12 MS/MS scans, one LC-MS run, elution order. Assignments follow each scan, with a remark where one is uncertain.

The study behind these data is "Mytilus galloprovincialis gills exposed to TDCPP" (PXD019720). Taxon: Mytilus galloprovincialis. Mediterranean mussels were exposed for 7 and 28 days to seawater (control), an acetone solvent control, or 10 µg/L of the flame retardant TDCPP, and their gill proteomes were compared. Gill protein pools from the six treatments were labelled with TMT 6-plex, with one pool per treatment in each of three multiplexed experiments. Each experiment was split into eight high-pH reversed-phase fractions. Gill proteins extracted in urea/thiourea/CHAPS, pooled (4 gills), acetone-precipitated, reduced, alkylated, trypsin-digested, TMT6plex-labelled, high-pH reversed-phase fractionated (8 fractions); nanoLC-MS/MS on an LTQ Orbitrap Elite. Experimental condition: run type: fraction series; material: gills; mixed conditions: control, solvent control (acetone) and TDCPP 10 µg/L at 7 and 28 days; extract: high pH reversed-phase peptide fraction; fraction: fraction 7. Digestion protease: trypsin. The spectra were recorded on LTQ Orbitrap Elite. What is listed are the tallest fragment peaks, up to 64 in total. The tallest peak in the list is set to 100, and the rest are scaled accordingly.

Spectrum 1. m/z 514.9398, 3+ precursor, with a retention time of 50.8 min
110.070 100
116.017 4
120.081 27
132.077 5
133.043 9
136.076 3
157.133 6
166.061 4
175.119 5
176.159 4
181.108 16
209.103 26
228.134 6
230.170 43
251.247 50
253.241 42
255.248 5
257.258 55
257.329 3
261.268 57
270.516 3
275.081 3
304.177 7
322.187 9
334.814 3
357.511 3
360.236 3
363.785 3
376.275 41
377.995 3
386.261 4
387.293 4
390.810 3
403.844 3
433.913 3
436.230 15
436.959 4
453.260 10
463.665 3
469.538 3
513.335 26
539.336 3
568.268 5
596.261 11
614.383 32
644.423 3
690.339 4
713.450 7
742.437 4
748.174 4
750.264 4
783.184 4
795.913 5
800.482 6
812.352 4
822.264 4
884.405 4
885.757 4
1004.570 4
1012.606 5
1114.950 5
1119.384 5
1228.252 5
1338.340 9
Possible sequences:
  HALNC[Carbamidomethyl]FSVTHK[TMT6plex] (99%)
Measured neutral mass: 1541.798 Da
Order not fixed by the main ion series: H1-A2
Labelled peaks: 110.07 -> H immonium; 120.08 -> F immonium; 133.04 -> C(cam) immonium; 181.11 -> a2; 209.10 -> b2; 228.13 -> internal LN; 230.17 -> intact tag; 275.08 -> internal NC[Carbamidomethyl]; 304.18 -> b3-H2O; 322.19 -> b3; 376.28 -> y1; 436.23 -> b4; 513.34 -> y2; 568.27 -> a5; 596.26 -> b5; 614.38 -> y3; 713.45 -> y4; 800.48 -> y5; 812.35 -> b7-H2O

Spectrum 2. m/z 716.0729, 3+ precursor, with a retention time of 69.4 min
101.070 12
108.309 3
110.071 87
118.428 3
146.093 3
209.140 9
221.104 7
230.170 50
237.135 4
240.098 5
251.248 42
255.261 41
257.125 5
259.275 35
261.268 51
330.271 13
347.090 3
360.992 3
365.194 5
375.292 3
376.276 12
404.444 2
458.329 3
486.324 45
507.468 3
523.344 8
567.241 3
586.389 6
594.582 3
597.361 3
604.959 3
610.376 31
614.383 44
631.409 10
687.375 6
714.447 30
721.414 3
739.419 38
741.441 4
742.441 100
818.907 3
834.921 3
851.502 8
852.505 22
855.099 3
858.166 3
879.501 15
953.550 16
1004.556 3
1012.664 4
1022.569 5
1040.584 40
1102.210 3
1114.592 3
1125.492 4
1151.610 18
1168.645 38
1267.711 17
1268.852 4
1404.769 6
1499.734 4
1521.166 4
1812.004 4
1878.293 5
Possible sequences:
  K[TMT6plex]QQQHVQSTLESFK[TMT6plex] (85%)
  [TMT6plex]-KQQQHVQSTLESFK[TMT6plex] (15%)
Too few site-determining ions to place the modification firmly.
Measured neutral mass: 2145.197 Da
Order not fixed by the main ion series: K1-Q2
Labelled peaks, taking the likeliest candidate: 101.07 -> Q immonium; 110.07 -> H immonium; 209.14 -> internal HV-CO; 230.17 -> intact tag; 237.14 -> internal HV; 257.13 -> internal QQ; 330.27 -> a1; 365.19 -> internal QHV; 376.28 -> y1; 458.33 -> a2; 486.32 -> b2; 523.34 -> y2; 586.39 -> a3; 597.36 -> b3-NH3; 610.38 -> y3; 614.38 -> b3; 714.45 -> a4; 721.41 -> y4-H2O; 739.42 -> y4; 742.44 -> b4; 851.50 -> a5; 852.51 -> y5; 879.50 -> b5; 953.55 -> y6; 1022.57 -> y7-H2O; 1040.58 -> y7; 1151.61 -> y8-NH3; 1168.65 -> y8; 1267.71 -> y9; 1404.77 -> y10

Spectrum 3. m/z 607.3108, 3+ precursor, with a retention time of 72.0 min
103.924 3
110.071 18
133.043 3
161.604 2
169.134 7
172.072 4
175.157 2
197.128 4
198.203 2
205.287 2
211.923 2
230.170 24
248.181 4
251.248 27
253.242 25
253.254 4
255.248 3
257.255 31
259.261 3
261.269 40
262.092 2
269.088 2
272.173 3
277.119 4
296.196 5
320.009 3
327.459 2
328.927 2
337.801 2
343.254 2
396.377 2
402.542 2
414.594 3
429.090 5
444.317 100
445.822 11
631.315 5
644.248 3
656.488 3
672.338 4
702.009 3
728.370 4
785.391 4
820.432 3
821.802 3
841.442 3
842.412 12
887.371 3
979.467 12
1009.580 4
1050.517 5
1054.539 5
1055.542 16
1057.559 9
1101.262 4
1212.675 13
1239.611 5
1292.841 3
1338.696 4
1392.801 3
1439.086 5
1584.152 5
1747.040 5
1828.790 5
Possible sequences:
  NGNPVVFIHGGPGGGTSPR (95%)
Measured neutral mass: 1818.911 Da
Order not fixed by the main ion series: N1-G2, N3-V5, G11-P12, G13-S17, P18-R19
Labelled peaks: 110.07 -> H immonium; 172.07 -> b2; 269.09 -> b3-NH3; 272.17 -> y2; 631.32 -> y7; 672.34 -> b15-NH3^2; 728.37 -> b7; 785.39 -> y9; 841.44 -> b8; 842.41 -> y10; 979.47 -> y11; 1239.61 -> y13; 1338.70 -> y14

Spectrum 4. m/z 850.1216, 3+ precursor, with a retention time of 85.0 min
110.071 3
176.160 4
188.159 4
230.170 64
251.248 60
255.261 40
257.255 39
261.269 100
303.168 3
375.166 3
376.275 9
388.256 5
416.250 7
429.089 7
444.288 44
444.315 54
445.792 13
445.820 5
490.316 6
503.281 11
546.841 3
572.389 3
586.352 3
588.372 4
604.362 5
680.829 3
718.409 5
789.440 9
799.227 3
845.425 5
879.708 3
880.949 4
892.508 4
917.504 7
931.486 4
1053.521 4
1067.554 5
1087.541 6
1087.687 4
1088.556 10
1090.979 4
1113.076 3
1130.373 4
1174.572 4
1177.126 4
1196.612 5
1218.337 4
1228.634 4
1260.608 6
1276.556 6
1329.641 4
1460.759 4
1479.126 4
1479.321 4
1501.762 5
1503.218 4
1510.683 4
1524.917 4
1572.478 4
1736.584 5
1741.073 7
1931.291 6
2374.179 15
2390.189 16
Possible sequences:
  [TMT6plex]-WSIGSGNK[TMT6plex]GN[Deamidated]GNQANNNK[TMT6plex] (85%)
  anything else (15%)
Measured neutral mass: 2547.343 Da
Order not fixed by the main ion series: I3-N7, G9-N10, G11-N12
Labelled peaks: 230.17 -> intact tag; 376.28 -> y1; 388.26 -> a1; 416.25 -> b1; 490.32 -> y2; 503.28 -> b2; 586.35 -> y3-H2O; 588.37 -> a3; 604.36 -> y3; 718.41 -> y4; 789.44 -> y5; 917.50 -> y6; 931.49 -> b7; 1088.56 -> y8; 1260.61 -> y10

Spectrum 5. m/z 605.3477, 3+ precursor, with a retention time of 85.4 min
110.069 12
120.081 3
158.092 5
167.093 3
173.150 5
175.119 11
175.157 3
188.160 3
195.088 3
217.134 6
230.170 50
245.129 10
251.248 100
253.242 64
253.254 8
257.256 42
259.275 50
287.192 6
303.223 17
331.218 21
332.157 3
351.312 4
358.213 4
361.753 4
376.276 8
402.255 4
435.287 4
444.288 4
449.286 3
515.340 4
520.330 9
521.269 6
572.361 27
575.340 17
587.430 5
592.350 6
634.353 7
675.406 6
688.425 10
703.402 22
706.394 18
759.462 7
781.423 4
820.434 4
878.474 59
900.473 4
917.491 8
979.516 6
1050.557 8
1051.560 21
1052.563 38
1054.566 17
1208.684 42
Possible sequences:
  [TMT6plex]-TALGMPIGHNSEK[TMT6plex] selected as M+1 (90%)
Measured neutral mass: 1813.021 Da (M+1 peak)
Order not fixed by the main ion series: P6-I7, G8-H9, S11-E12
Labelled peaks: 110.07 -> H immonium; 230.17 -> intact tag; 303.22 -> a1; 331.22 -> b1; 376.28 -> y1; 402.26 -> b2; 515.34 -> b3; 572.36 -> b4; 592.35 -> y3; 675.41 -> a5; 703.40 -> b5; 706.39 -> y4; 900.47 -> y6

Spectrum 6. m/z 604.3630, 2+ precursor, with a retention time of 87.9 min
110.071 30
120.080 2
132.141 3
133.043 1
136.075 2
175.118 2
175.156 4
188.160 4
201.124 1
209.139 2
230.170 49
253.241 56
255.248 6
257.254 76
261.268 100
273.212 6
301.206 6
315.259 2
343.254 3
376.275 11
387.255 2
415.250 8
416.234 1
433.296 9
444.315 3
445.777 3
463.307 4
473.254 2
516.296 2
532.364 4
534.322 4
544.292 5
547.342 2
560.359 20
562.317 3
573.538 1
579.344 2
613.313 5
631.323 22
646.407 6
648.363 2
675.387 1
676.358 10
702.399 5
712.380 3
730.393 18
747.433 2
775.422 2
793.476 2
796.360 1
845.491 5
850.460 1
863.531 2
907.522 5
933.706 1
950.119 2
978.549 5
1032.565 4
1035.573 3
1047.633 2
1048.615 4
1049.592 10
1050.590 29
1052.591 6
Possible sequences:
  [TMT6plex]-ANFNVGK[TMT6plex] (90%)
Measured neutral mass: 1206.711 Da
Order not fixed by the main ion series: none
Labelled peaks: 120.08 -> F immonium; 230.17 -> intact tag; 273.21 -> a1; 301.21 -> b1; 376.28 -> y1; 387.26 -> a2; 415.25 -> b2; 433.30 -> y2; 532.36 -> y3; 534.32 -> a3; 562.32 -> b3; 646.41 -> y4; 648.36 -> a4; 676.36 -> b4; 747.43 -> a5; 775.42 -> b5; 793.48 -> y5; 907.52 -> y6

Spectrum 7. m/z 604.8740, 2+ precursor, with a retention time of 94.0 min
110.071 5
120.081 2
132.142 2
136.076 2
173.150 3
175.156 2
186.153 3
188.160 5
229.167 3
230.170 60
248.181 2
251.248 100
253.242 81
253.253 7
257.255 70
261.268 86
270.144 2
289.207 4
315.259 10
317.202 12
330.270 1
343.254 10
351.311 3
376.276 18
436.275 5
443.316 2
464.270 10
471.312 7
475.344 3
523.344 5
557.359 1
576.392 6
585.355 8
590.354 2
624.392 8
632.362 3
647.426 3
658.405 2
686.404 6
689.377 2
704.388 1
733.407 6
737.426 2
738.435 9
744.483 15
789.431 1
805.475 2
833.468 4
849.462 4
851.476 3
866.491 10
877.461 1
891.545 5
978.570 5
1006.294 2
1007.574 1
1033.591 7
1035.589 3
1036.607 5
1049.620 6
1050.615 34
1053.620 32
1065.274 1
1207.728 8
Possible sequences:
  [TMT6plex]-SFPATVK[TMT6plex] selected as M+1 (85%)
  anything else (15%)
Measured neutral mass: 1207.733 Da (M+1 peak)
Order not fixed by the main ion series: none
Labelled peaks: 120.08 -> F immonium; 230.17 -> intact tag; 289.21 -> a1; 317.20 -> b1; 376.28 -> y1; 436.28 -> a2; 464.27 -> b2; 475.34 -> y2; 576.39 -> y3; 632.36 -> b4; 647.43 -> y4; 733.41 -> b5; 744.48 -> y5; 891.55 -> y6

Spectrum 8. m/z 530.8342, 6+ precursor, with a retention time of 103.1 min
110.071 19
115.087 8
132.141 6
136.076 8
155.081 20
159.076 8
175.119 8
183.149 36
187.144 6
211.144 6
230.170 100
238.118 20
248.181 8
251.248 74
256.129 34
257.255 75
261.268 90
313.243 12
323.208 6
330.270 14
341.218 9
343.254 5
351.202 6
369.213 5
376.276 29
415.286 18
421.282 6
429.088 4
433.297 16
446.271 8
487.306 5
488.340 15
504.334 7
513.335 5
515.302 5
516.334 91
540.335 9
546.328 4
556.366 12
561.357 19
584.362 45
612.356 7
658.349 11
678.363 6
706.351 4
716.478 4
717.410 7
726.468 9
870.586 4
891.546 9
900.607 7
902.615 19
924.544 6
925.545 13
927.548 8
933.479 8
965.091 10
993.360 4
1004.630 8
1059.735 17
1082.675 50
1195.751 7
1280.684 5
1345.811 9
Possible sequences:
  TGK[TMT6plex]PIPGTIPEK[TMT6plex]PPIIPDK[TMT6plex]HK[TMT6plex] (90%)
Measured neutral mass: 3178.962 Da
Order not fixed by the main ion series: T1-G2, P4-I5, P6-I15, P17-D18
Labelled peaks: 110.07 -> H immonium; 159.08 -> b2; 230.17 -> intact tag; 238.12 -> internal PGT-H2O; 256.13 -> internal PGT; 369.21 -> internal IPGT; 376.28 -> y1; 421.28 -> internal PPII; 488.34 -> a3; 513.34 -> y2; 516.33 -> b3; 584.36 -> internal PEK[TMT6plex]; 726.47 -> b5; 870.59 -> y3; 891.55 -> internal PEK[TMT6plex]PPI; 1082.68 -> y5; 1195.75 -> y6

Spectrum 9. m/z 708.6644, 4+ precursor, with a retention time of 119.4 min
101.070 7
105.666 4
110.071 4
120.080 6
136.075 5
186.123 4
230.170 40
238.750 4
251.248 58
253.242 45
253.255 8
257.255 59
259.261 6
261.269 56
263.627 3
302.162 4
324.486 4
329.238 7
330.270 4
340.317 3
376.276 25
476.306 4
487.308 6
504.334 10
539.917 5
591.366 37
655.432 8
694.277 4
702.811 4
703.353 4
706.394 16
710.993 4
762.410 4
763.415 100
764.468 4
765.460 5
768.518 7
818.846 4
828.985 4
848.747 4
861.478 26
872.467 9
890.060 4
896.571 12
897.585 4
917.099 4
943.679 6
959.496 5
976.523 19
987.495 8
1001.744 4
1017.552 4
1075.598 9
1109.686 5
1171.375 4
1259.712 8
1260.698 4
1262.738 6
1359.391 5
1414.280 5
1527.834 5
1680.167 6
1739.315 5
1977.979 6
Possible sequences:
  [TMT6plex]-VFNRN[Deamidated]SK[TMT6plex]PIIQVNVGDSQK[TMT6plex] (75%)
  [TMT6plex]-VFN[Deamidated]RNSK[TMT6plex]PIIQVNVGDSQK[TMT6plex] (15%)
Measured neutral mass: 2830.628 Da
Labelled peaks, taking the likeliest candidate: 101.07 -> Q immonium; 120.08 -> F immonium; 230.17 -> intact tag; 329.24 -> b1; 376.28 -> y1; 476.31 -> b2; 487.31 -> y2-NH3; 504.33 -> y2; 591.37 -> y3; 655.43 -> internal SK[TMT6plex]PI; 706.39 -> y4; 763.42 -> y5; 861.48 -> b5; 959.50 -> y7-NH3; 976.52 -> y7; 1075.60 -> y8

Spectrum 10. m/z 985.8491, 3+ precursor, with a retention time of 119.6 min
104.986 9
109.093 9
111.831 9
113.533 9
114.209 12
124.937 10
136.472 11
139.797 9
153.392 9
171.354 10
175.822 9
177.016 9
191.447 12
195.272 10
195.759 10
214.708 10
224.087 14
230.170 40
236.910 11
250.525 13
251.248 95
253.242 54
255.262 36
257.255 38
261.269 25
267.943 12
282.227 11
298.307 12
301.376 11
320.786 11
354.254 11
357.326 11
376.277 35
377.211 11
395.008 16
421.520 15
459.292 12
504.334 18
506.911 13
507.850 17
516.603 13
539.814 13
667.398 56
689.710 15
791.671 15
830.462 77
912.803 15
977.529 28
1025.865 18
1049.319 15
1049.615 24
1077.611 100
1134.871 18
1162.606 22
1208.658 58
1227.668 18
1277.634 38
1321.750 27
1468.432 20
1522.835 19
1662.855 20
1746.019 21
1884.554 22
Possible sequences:
  [TMT6plex]-K[TMT6plex]TAC[Carbamidomethyl]SAMITQGAN[Deamidated]GQFYYQK[TMT6plex] (90%)
Measured neutral mass: 2954.525 Da
Order not fixed by the main ion series: K1-A6, T9-A12, G14-Q15
Labelled peaks: 230.17 -> intact tag; 376.28 -> y1; 504.33 -> y2; 667.40 -> y3; 830.46 -> y4; 977.53 -> y5; 1049.62 -> a6; 1077.61 -> b6; 1162.61 -> y7; 1208.66 -> b7; 1277.63 -> y8; 1321.75 -> b8

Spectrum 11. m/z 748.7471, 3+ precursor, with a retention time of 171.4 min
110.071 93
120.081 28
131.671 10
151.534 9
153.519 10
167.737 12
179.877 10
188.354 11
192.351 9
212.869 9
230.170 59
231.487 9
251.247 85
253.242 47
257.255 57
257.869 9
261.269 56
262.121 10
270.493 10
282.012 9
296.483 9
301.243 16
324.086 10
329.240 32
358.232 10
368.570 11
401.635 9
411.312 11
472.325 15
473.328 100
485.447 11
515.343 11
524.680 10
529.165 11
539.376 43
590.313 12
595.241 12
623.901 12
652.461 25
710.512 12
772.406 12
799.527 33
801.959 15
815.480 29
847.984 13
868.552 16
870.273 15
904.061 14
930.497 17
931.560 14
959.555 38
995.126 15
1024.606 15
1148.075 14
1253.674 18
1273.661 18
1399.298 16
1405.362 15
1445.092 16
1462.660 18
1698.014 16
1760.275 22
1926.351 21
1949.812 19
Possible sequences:
  [TMT6plex]-VPLIFC[Carbamidomethyl]HFAN[Deamidated]GIGDPK[TMT6plex] (50%)
  anything else (50%)
Measured neutral mass: 2243.219 Da
Labelled peaks: 110.07 -> H immonium; 120.08 -> F immonium; 230.17 -> intact tag; 301.24 -> a1; 329.24 -> b1; 473.33 -> y2; 539.38 -> b3; 652.46 -> b4; 799.53 -> b5; 815.48 -> y6; 930.50 -> y7; 931.56 -> a6; 959.56 -> b6

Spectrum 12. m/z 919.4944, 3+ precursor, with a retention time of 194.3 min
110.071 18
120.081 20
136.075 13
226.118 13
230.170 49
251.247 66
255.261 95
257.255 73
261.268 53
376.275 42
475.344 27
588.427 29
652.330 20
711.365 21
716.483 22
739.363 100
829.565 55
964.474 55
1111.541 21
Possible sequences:
  [TMT6plex]-MYAGSPQFN[Deamidated]GSGANTTILQLVK[TMT6plex] (65%)
  [TMT6plex]-MYAGSPQFNGSGAN[Deamidated]TTILQLVK[TMT6plex] (25%)
Measured neutral mass: 2755.461 Da
Labelled peaks, taking the likeliest candidate: 120.08 -> F immonium; 136.08 -> Y immonium; 226.12 -> internal PQ; 230.17 -> intact tag; 376.28 -> y1; 475.34 -> y2; 588.43 -> y3; 652.33 -> b4; 711.37 -> a5; 716.48 -> y4; 739.36 -> b5; 829.57 -> y5; 964.47 -> b7; 1111.54 -> b8